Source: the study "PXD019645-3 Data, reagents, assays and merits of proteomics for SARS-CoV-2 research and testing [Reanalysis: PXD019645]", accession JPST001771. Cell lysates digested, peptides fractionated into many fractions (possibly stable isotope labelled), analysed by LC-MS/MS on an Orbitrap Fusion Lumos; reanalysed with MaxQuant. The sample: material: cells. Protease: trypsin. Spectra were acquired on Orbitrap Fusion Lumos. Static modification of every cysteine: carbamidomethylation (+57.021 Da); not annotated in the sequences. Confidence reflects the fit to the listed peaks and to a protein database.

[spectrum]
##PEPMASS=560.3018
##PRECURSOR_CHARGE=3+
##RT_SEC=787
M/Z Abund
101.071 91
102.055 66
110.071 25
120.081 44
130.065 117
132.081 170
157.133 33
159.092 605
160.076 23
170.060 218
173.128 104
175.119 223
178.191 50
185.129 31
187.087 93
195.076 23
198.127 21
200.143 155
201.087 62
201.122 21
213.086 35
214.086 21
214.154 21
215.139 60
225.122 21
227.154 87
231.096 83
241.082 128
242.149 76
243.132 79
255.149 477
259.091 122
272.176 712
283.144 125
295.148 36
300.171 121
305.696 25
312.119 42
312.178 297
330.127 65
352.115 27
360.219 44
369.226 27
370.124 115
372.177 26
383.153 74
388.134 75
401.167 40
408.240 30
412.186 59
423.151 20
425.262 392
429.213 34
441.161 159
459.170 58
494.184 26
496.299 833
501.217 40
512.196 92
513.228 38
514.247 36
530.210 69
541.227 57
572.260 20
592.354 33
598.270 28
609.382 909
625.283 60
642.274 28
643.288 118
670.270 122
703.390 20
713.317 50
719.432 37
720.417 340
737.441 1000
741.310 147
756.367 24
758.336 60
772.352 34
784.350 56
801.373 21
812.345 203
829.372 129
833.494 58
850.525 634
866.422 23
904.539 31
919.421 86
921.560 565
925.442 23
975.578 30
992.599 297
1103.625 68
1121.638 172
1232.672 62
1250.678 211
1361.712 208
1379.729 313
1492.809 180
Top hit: WLEEEAALQLALHR
Match probability: 0.99
Monoisotopic mass: 1677.8839 Da
Precursor mass error: -0.2 ppm
Backbone bonds with an ion: 13 of 13
Neutral mass: 1677.884 Da
Fragment assignments: immonium Q (101.071) | immonium E (102.055) | immonium H (110.071) | int. AL-CO (157.133) | immonium W (159.092) | y1 (175.119) | int. AL (185.129) | int. EA (201.087) | int. LQ-CO (214.154) | int. LE-CO (215.139) | int. LE-H2O (225.122) | int. EE-CO (231.096) | int. EE-H2O (241.082) | int. LQ (242.149) | int. LE (243.132) | int. EE (259.091) | a2 (272.176) | y2-NH3 (295.148) | b2 (300.171) | int. EEA-H2O (312.119) | y2 (312.178) | int. EEA (330.127) | y6(2+) (369.226) | int. EEE-H2O (370.124) | int. LEE (372.177) | int. EEE (388.134) | int. EEAA (401.167) | y3 (425.262) | b3 (429.213) | int. EEEA (459.170) | y4 (496.299) | int. LEEE (501.217) | y5-NH3 (592.354) | y5 (609.382) | y6-NH3 (720.417) | y6 (737.441) | b6 (758.336) | a7 (801.373) | b7 (829.372) | y7-NH3 (833.494) | y7 (850.525) | y8-NH3 (904.539) | y8 (921.560) | y9-NH3 (975.578) | y9 (992.599) | y10-H2O (1103.625) | y10 (1121.638) | y11-H2O (1232.672) | y11 (1250.678) | y12-H2O (1361.712) | y12 (1379.729) | y13 (1492.809)